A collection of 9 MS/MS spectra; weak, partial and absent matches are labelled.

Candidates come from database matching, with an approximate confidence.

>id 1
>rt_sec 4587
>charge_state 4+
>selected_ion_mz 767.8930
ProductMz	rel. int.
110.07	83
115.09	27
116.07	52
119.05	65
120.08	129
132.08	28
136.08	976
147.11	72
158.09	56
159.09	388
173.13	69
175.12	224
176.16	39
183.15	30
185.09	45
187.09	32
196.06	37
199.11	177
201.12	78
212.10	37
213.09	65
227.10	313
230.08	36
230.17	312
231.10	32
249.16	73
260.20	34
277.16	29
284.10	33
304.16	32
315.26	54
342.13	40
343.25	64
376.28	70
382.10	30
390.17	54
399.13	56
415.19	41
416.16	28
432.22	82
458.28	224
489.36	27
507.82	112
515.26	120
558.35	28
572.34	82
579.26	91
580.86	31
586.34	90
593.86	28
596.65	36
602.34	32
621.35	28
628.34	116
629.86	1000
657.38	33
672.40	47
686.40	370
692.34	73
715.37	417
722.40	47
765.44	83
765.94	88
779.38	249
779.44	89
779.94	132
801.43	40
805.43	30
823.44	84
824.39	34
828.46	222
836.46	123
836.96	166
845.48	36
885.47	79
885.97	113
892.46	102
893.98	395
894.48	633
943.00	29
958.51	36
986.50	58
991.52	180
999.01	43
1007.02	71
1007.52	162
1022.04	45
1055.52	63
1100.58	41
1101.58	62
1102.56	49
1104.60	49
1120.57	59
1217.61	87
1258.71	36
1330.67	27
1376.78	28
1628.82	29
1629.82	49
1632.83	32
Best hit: (tmt)-IDQAK(tmt)EDLWNDPEYLSLM(ox)QER as its M+1 isotope
Match confidence: high, 99%
Calculated monoisotopic mass: 3066.5374 Da
Observed mass: 3067.543 Da (M+1 peak)
Residues the ladder does not order: P12-E13
Marked peaks:
  136.08 Y immonium
  158.09 y1-NH3
  159.09 W immonium
  173.13 internal-LS-CO
  175.12 y1
  185.09 internal-DP-CO
  199.11 internal-PE-CO
  201.12 internal-LS
  213.09 internal-DP
  227.10 internal-PE
  230.08 internal-ND
  230.17 cleaved tag
  249.16 internal-YL-CO
  277.16 internal-YL
  304.16 y2
  315.26 a1
  342.13 internal-DPE
  343.25 b1
  390.17 internal-PEY
  415.19 y3-NH3
  416.16 internal-WND
  432.22 y3
  458.28 b2
  507.82 b5²⁺
  515.26 y4-CH4SO
  558.35 a3
  572.34 b6²⁺
  579.26 y4
  586.34 b3
  602.34 internal-K(tmt)ED
  621.35 b7-NH3²⁺
  628.34 y5-CH4SO
  629.86 b7²⁺
  657.38 b4
  686.40 b8²⁺
  692.34 y5
  715.37 y6-CH4SO
  779.38 y6
  779.44 b9²⁺
  779.94 b9²⁺ 13C
  828.46 y7-CH4SO
  836.46 b10²⁺
  836.96 b10²⁺ 13C
  885.47 b11-NH3²⁺
  885.97 b11-NH3²⁺ 13C
  892.46 y7
  893.98 b11²⁺
  894.48 b11²⁺ 13C
  991.52 y8-CH4SO
  1007.02 b13²⁺
  1007.52 b13²⁺ 13C
  1055.52 y8
  1120.57 y9-CH4SO
  1258.71 b7

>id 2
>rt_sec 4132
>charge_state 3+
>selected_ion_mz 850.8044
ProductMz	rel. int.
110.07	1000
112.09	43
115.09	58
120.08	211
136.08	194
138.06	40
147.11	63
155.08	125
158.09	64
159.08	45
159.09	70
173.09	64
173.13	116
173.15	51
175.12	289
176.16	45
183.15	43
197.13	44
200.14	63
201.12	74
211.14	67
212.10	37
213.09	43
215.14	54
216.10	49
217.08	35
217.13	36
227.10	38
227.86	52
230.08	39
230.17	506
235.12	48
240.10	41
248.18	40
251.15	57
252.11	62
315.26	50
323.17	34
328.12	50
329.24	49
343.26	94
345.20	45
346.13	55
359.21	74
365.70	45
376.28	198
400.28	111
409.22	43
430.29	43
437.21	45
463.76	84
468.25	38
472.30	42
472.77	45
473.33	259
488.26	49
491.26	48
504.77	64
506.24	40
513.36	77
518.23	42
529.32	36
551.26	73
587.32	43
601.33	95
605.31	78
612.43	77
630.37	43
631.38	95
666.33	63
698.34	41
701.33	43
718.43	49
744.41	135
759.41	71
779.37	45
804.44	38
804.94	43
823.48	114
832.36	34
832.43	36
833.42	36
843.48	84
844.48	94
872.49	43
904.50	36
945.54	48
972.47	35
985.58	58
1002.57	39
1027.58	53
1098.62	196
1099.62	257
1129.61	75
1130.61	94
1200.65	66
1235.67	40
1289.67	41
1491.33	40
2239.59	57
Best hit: (tmt)-LEGTNVTANALHPGVVDTEIIR as its M+2 isotope
Match confidence: high, 99%
Calculated monoisotopic mass: 2547.3860 Da
Observed mass: 2549.391 Da (M+2 peak)
Residues the ladder does not order: T7-N9, P13-D17, T18-I21
Marked peaks:
  110.07 H immonium
  112.09 R-NH3 immonium
  158.09 y1-NH3
  175.12 y1
  230.17 cleaved tag
  315.26 a1
  328.12 internal-DTE-H2O
  343.26 b1
  346.13 internal-DTE
  468.25 internal-PGVVD
  472.30 b2
  529.32 b3
  630.37 b4
  631.38 y5
  744.41 b5
  843.48 b6
  844.48 b6 13C
  1098.62 y10
  1099.62 y10 13C
  1129.61 b9
  1130.61 b9 13C
  1200.65 b10
  1235.67 y11

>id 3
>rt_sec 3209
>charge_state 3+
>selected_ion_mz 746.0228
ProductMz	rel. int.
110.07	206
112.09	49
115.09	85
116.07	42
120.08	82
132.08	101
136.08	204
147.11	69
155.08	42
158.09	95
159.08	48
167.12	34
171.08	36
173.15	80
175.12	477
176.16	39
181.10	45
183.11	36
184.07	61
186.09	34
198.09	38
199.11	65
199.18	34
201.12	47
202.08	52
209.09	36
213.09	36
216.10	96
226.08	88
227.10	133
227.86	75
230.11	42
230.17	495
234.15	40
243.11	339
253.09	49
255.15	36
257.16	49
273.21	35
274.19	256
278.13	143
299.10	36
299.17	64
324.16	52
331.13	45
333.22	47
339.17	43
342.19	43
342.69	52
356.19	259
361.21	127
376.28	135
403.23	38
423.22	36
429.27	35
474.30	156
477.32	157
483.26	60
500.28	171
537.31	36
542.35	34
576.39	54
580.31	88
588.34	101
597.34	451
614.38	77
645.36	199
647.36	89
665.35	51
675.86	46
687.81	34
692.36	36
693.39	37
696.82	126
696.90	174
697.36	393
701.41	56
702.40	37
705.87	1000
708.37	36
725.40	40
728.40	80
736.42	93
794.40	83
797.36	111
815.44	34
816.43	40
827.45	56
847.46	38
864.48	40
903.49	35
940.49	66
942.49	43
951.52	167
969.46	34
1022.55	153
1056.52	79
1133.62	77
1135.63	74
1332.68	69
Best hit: (tmt)-MLNGM(ox)SNNADNTQPPEVR as its M+3 isotope
Match confidence: low, 40%
Not ruled out: (tmt)-MLNGM(ox)SN(deam)NADNTQPPEVR as its M+2 isotope (very low, 30%); (tmt)-MLNGM(ox)SNN(deam)ADNTQPPEVR as its M+2 isotope (very low, 25%)
Observed mass: 2235.047 Da (M+3 peak)
Marked peaks, taking the likeliest candidate:
  112.09 R-NH3 immonium
  158.09 y1-NH3
  175.12 y1
  230.17 cleaved tag
  257.16 y2-NH3
  274.19 y2
  299.17 y5²⁺
  324.16 internal-PPE
  331.13 internal-DNT
  333.22 a1
  361.21 b1
  403.23 y3
  423.22 internal-PPEV
  474.30 b2
  483.26 y4-NH3
  500.28 y4
  580.31 y5-NH3
  588.34 b3
  597.34 y5
  645.36 b4
  708.37 y6-NH3
  725.40 y6
  728.40 b5-CH4SO
  940.49 y8

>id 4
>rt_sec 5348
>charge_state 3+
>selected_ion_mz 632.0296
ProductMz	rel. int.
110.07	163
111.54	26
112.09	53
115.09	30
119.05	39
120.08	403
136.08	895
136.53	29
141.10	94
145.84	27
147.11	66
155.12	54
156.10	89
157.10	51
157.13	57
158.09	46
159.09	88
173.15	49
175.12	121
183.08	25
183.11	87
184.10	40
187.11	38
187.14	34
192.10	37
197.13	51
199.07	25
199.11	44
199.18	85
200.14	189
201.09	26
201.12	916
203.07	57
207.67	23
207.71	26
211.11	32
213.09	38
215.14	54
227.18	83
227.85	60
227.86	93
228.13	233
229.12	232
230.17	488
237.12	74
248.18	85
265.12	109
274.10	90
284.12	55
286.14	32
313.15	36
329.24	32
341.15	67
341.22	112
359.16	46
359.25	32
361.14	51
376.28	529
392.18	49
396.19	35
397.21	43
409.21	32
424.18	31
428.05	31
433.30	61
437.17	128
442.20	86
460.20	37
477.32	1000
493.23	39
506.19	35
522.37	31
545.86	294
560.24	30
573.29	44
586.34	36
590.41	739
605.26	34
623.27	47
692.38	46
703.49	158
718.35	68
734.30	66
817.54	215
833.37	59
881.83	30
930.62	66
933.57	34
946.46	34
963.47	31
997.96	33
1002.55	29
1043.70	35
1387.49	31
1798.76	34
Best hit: DIYTGDSVLINIITK(tmt)
Match confidence: high, 99%
Calculated monoisotopic mass: 1893.0662 Da
Observed mass: 1893.067 Da
Residues the ladder does not order: D1-I2, G5-V8
Marked peaks:
  136.08 Y immonium
  187.11 internal-SV
  187.14 internal-IT-CO
  197.13 internal-IT-H2O
  199.18 internal-LI-CO
  200.14 internal-IN-CO
  201.12 a2
  203.07 internal-DS
  211.11 b2-H2O
  215.14 internal-IT
  227.18 internal-LI
  228.13 internal-IN
  229.12 b2
  230.17 cleaved tag
  237.12 internal-YT-CO
  265.12 internal-YT
  274.10 internal-TGD
  341.22 internal-LIN
  359.16 internal-GDSV
  359.25 y1-NH3
  361.14 internal-TGDS
  376.28 y1
  392.18 b3
  437.17 internal-YTGD
  477.32 y2
  493.23 b4
  590.41 y3
  703.49 y4
  734.30 b7-H2O
  817.54 y5
  833.37 b8-H2O
  930.62 y6
  946.46 b9-H2O
  1043.70 y7

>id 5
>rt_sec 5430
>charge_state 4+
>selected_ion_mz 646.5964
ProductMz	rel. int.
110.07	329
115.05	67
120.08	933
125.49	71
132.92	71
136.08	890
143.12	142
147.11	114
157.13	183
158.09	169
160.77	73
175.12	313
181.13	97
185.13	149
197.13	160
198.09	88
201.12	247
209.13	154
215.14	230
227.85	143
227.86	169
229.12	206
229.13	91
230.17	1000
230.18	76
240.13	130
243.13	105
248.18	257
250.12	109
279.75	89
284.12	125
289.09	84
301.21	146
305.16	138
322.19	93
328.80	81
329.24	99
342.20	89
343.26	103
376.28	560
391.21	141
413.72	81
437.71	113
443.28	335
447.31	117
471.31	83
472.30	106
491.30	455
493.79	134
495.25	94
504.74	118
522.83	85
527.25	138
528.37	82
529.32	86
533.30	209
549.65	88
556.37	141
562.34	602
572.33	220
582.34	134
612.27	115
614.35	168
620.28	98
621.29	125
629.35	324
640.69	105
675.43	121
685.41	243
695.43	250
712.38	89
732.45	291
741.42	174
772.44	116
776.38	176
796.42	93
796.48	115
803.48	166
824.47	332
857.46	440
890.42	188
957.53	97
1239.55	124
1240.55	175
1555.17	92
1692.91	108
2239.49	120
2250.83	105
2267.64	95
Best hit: (tmt)-NVEGM(ox)NYADIEIALAGLADK(tmt) as its M+2 isotope
Match confidence: high, 98%
Calculated monoisotopic mass: 2580.3511 Da
Observed mass: 2582.356 Da (M+2 peak)
Residues the ladder does not order: N1-V2, Y7-D9, I10-L14
Marked peaks:
  136.08 Y immonium
  230.17 cleaved tag
  376.28 y1
  443.28 b2
  491.30 y2
  562.34 y3
  572.33 b3
  629.35 b4
  675.43 y4
  712.38 b5-CH4SO
  732.45 y5
  776.38 b5
  803.48 y6
  890.42 b6
  1239.55 b9
  1240.55 b9 13C

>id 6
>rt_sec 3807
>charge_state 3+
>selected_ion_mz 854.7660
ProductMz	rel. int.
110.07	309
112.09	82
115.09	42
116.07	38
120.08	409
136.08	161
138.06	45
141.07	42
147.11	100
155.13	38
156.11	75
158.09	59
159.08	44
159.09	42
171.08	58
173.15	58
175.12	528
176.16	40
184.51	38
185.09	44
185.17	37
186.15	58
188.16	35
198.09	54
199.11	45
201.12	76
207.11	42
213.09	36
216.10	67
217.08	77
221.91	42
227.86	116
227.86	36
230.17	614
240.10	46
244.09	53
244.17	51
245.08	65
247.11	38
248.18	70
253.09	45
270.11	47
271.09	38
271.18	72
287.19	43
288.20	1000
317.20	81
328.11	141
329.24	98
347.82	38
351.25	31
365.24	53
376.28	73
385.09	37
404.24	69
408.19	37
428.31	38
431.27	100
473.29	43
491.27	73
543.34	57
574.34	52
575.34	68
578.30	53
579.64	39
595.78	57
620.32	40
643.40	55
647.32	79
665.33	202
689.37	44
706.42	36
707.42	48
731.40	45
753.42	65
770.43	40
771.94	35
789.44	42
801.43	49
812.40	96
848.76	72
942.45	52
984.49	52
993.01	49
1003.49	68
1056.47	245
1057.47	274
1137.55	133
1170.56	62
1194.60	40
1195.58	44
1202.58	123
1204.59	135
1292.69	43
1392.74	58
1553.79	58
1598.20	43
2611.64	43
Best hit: (tmt)-SSSSSFEDLTNAEDTK(tmt)DIR as its M+2 isotope
Match confidence: medium, 70%
Not ruled out: (tmt)-SSSSSFEDLTN(deam)AEDTK(tmt)DIR as its M+1 isotope (very low, 25%)
Observed mass: 2561.276 Da (M+2 peak)
Marked peaks, taking the likeliest candidate:
  112.09 R-NH3 immonium
  120.08 F immonium
  158.09 y1-NH3
  175.12 y1
  230.17 cleaved tag
  271.18 y2-NH3
  288.20 y2
  317.20 b1
  404.24 b2
  431.27 y5²⁺
  491.27 b3
  574.34 internal-DTK(tmt)
  575.34 internal-DTK(tmt) 13C
  578.30 b4
  647.32 b5-H2O
  665.33 b5
  689.37 internal-DTK(tmt)D
  801.43 y12-H2O²⁺
  812.40 b6
  1056.47 b8
  1057.47 b8 13C

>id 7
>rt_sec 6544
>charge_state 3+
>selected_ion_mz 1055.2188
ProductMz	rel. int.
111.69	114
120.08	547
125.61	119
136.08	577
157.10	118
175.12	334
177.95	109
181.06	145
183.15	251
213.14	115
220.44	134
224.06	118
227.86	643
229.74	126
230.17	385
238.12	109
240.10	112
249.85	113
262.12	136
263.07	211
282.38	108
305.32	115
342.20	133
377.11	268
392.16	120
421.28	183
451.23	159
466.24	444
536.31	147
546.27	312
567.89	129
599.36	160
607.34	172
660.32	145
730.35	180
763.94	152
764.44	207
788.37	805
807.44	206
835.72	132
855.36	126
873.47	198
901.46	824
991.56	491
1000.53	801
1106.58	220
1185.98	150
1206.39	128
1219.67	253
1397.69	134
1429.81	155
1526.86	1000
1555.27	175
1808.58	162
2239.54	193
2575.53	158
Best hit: (tmt)-SNDNQLVM(ox)DNFIPPLLDAILLDYQR as its M+1 isotope
Match confidence: high, 99%
Calculated monoisotopic mass: 3161.6270 Da
Observed mass: 3162.635 Da (M+1 peak)
Residues the ladder does not order: S1-D3, M8-I12, P14-L15, A18-I19, L20-D22, Y23-Q24
Marked peaks:
  120.08 F immonium
  136.08 Y immonium
  175.12 y1
  230.17 cleaved tag
  262.12 internal-NF
  263.07 internal-M(ox)D
  342.20 internal-LLD
  377.11 internal-M(ox)DN
  421.28 internal-IPPL
  466.24 y3
  536.31 internal-PPLLD
  546.27 b3
  607.34 internal-PPLLDA
  660.32 b4
  763.94 y13²⁺
  764.44 y13²⁺ 13C
  788.37 b5
  807.44 y6
  873.47 a6
  901.46 b6
  991.56 y8
  1000.53 b7
  1106.58 y9
  1219.67 y10
  1429.81 y12
  1526.86 y13

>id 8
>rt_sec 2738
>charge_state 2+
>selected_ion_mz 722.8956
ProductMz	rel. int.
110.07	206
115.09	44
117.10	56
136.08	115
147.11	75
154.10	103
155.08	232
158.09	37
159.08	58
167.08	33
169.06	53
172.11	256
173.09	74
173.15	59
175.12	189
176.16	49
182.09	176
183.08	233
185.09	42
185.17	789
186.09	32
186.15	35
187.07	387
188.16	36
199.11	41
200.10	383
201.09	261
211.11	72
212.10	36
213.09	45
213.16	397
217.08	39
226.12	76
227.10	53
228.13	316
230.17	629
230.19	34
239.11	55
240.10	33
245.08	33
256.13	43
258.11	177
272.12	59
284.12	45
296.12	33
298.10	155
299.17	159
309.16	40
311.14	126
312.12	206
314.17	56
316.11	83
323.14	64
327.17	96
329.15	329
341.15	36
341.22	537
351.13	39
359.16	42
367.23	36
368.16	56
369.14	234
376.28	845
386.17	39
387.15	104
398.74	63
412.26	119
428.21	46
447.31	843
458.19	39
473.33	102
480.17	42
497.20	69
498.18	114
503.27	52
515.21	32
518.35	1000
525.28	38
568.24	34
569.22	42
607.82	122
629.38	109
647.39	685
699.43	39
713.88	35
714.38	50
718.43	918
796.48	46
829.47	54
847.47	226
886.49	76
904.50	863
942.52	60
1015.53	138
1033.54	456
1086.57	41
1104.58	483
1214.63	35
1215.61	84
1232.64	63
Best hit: IVQAEGEAEAAK(tmt)
Match confidence: high, 99%
Calculated monoisotopic mass: 1443.7772 Da
Observed mass: 1443.777 Da
Residues the ladder does not order: I1-V2
Marked peaks:
  159.08 internal-EG-CO
  169.06 internal-EG-H2O
  172.11 internal-QA-CO
  173.09 internal-AE-CO
  183.08 internal-AE-H2O
  185.17 a2
  187.07 internal-EG
  200.10 internal-QA
  201.09 internal-AE
  213.16 b2
  228.13 internal-VQ
  230.17 cleaved tag
  240.10 internal-AEG-H2O
  258.11 internal-AEG
  272.12 internal-AEA
  298.10 internal-EGE-H2O
  299.17 internal-VQA
  311.14 internal-QAE-H2O
  316.11 internal-EGE
  329.15 internal-QAE
  341.22 b3
  376.28 y1
  386.17 internal-QAEG
  387.15 internal-AEGE
  412.26 b4
  428.21 internal-VQAE
  447.31 y2
  518.35 y3
  607.82 y10-H2O²⁺
  629.38 y4-H2O
  647.39 y4
  714.38 p-NH3²⁺
  718.43 y5
  829.47 y6-H2O
  847.47 y6
  886.49 y7-H2O
  904.50 y7
  1015.53 y8-H2O
  1033.54 y8
  1086.57 y9-H2O
  1104.58 y9
  1214.63 y10-H2O
  1215.61 y10-NH3
  1232.64 y10

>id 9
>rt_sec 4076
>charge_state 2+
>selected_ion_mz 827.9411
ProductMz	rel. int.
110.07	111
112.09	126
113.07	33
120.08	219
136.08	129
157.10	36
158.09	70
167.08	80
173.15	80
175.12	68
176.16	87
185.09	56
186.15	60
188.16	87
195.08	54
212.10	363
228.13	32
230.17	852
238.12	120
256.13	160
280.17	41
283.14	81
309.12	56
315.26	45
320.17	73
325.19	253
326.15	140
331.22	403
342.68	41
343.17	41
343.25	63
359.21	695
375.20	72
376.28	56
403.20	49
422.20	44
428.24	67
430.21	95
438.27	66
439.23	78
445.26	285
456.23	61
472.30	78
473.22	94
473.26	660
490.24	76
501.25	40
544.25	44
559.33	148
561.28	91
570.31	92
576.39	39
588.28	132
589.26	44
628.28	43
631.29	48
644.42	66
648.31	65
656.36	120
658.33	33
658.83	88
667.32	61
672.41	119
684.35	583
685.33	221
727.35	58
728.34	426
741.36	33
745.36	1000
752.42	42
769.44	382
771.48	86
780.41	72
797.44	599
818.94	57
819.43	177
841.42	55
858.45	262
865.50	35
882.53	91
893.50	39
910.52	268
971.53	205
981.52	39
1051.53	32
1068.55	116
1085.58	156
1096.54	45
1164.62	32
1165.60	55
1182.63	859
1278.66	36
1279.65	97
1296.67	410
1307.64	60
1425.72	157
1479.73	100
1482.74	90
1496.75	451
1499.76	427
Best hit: (tmt)-ENPNLIPSAFD(-h2o)AR
Match confidence: fairly high, 90%
Calculated monoisotopic mass: 1653.8678 Da
Observed mass: 1653.868 Da
Residues the ladder does not order: D11-A12
Marked peaks:
  112.09 R-NH3 immonium
  120.08 F immonium
  157.10 internal-PS-CO
  158.09 y1-NH3
  167.08 internal-PS-H2O
  175.12 y1
  185.09 internal-PS
  212.10 internal-NP
  228.13 internal-NL
  230.17 cleaved tag
  238.12 internal-PSA-H2O
  256.13 internal-PSA
  325.19 internal-PNL
  326.15 y3-NH3
  331.22 a1
  343.17 y3
  359.21 b1
  403.20 internal-PSAF
  438.27 internal-PNLI
  439.23 internal-NPNL
  445.26 a2
  456.23 b2-NH3
  473.22 y4-NH3
  473.26 b2
  490.24 y4
  544.25 y5-NH3
  561.28 y5
  570.31 b3
  631.29 y6-NH3
  648.31 y6
  656.36 a4
  667.32 b4-NH3
  684.35 b4
  727.35 y7-H2O
  728.34 y7-NH3
  745.36 y7
  769.44 a5
  780.41 b5-NH3
  797.44 b5
  818.94 p-H2O²⁺
  819.43 p-NH3²⁺
  841.42 y8-NH3
  858.45 y8
  882.53 a6
  893.50 b6-NH3
  910.52 b6
  971.53 y9
  1068.55 y10-NH3
  1085.58 y10
  1164.62 y11-H2O
  1165.60 y11-NH3
  1182.63 y11
  1278.66 y12-H2O
  1279.65 y12-NH3
  1296.67 y12

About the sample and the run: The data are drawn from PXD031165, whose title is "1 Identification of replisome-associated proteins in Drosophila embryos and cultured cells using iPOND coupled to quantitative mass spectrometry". Taxon: Drosophila melanogaster. Experimental condition: extract: iPOND streptavidin pull-down of EdU-labelled nascent chromatin; multiplexed conditions: EdU pulse and thymidine chase replicates. The protease here was trypsin. The fragments were produced by HCD.